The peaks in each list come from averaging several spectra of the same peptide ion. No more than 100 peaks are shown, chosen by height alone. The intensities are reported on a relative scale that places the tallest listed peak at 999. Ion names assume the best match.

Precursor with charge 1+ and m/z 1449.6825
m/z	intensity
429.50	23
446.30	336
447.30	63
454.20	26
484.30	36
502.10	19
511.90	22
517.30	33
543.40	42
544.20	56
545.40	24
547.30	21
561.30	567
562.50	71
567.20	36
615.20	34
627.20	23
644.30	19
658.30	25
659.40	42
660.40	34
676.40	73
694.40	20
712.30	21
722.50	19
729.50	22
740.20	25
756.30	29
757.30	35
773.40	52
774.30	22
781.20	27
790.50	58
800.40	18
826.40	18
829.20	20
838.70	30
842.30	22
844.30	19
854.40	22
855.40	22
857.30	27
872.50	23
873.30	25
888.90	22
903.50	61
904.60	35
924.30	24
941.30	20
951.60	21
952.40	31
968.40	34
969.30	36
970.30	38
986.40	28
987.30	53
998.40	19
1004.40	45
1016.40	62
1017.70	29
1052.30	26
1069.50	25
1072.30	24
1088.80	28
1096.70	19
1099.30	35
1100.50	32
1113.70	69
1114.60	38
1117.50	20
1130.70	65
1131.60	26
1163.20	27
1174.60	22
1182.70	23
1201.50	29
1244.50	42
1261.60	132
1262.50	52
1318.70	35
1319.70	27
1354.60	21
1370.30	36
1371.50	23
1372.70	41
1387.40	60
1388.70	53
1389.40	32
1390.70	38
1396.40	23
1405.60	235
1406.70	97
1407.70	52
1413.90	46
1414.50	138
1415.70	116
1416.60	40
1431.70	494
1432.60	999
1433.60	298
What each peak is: 446.30: y4, 561.30: y5 +D, 1261.60: y11, 1431.70: parent-18, 1432.60: parent-17, 447.30: y4 M+1, 1262.50: y11 M+1
Proposed sequence: MGMNIINDDITGR (prob. 99%)
Protein match: Protein/nucleic acid deglycase 1 (hchA, P31658) | Protein positions: 238-250 | Taxon: Escherichia coli | Stretches of unproven order: M1-G2, M3-D8, I10-R13

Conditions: Material from Escherichia coli was analysed. Method used for fragmentation: CID. Fragments were measured at unit resolution, so match them within 0.5 m/z.